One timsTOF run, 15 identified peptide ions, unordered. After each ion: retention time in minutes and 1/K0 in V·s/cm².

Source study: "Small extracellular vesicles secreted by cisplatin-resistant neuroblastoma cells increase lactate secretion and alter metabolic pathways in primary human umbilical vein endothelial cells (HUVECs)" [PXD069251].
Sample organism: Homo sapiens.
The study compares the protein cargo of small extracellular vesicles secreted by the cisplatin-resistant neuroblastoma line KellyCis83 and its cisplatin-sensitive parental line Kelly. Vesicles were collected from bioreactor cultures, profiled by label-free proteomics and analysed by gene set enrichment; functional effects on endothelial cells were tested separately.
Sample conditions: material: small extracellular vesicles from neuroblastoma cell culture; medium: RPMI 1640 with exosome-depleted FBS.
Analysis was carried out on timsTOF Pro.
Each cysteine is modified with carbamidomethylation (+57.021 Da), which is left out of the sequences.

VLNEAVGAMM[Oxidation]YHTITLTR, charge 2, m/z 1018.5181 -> 1/K0 1.287, RT 34.4 min
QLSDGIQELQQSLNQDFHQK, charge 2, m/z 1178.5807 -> 1/K0 1.297, RT 43.2 min
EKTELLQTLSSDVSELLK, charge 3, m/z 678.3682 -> 1/K0 0.886, RT 55.5 min
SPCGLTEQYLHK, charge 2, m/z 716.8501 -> 1/K0 1.014, RT 21.2 min
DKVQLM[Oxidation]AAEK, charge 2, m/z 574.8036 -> 1/K0 0.894, RT 11.0 min
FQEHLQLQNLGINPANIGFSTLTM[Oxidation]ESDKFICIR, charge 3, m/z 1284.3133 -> 1/K0 1.163, RT 53.9 min
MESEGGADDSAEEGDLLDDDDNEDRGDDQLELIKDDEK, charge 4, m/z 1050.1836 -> 1/K0 1.083, RT 34.7 min
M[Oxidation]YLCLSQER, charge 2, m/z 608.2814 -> 1/K0 0.898, RT 22.1 min
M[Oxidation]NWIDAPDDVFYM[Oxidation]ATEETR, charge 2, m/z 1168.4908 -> 1/K0 1.241, RT 47.5 min
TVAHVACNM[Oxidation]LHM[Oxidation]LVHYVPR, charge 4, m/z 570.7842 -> 1/K0 0.863, RT 28.0 min
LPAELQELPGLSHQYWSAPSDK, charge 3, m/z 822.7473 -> 1/K0 1.041, RT 42.8 min
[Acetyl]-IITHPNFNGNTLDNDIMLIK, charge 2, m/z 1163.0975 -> 1/K0 1.260, RT 50.8 min
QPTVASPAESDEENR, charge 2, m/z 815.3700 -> 1/K0 1.023, RT 13.7 min
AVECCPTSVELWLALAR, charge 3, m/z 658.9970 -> 1/K0 0.922, RT 52.9 min
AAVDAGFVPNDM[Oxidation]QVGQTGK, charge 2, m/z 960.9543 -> 1/K0 1.108, RT 26.3 min